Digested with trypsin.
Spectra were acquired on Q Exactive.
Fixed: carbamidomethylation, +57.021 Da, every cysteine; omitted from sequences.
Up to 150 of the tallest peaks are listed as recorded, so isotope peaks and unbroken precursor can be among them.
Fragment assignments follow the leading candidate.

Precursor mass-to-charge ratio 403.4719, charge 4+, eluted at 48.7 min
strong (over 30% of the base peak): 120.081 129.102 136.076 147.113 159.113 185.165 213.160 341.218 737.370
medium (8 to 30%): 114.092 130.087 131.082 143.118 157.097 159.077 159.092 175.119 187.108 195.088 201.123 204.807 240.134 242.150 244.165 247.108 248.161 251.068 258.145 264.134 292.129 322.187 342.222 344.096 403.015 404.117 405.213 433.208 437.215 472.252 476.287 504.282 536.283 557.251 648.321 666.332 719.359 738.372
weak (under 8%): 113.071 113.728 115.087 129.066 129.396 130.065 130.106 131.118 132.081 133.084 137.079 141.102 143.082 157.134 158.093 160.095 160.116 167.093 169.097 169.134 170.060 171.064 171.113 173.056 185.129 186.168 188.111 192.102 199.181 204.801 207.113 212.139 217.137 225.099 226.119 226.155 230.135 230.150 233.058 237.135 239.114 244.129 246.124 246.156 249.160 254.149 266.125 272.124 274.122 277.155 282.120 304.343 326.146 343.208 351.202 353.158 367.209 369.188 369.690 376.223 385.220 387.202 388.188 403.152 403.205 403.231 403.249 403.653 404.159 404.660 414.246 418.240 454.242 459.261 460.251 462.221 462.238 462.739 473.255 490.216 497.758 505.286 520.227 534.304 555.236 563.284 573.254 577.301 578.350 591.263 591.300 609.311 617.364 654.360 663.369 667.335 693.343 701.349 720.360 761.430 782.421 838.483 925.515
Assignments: 129.102 y1-18 | 341.218 b3 | 136.076 immonium Y | 185.165 a2 | 737.370 y7 | 213.160 b2 | 147.113 y1 | 666.332 y6 | 504.282 b4 | 248.161 y2 | 472.252 y4 | 240.134 int ASV-18 | 130.087 y1-17 | 342.222 b3 isotope | 738.372 y7 isotope | 719.359 y7-18 | 258.145 int ASV | 405.213 int IQY | 476.287 a4 | 648.321 y6-18 | 667.335 y6 isotope | 454.242 y4-18 | 385.220 y3 | 230.150 y2-18 | 609.311 y5 | 137.079 immonium Y isotope | 369.188 y7^2+ | 326.146 int SHT | 186.168 a2 isotope | 282.120 int GHS | 720.360 y7-18 isotope | 367.209 y3-18 | 369.690 y7^2+ isotope | 505.286 b4 isotope | 266.125 int AGH | 353.158 int AGHS | 462.238 y9^2+ | 591.300 y5-18 | 497.758 y10^2+ | 462.739 y9^2+ isotope | 617.364 b5 | 473.255 y4 isotope
Putative IDs: {"VIQYLASVAGHSHTK": "very high, 99%"}
Formula: C72H115N21O21
Explained intensity: 48%
Bonds covered: 12 of 14
Neutral mass: 1609.858 Da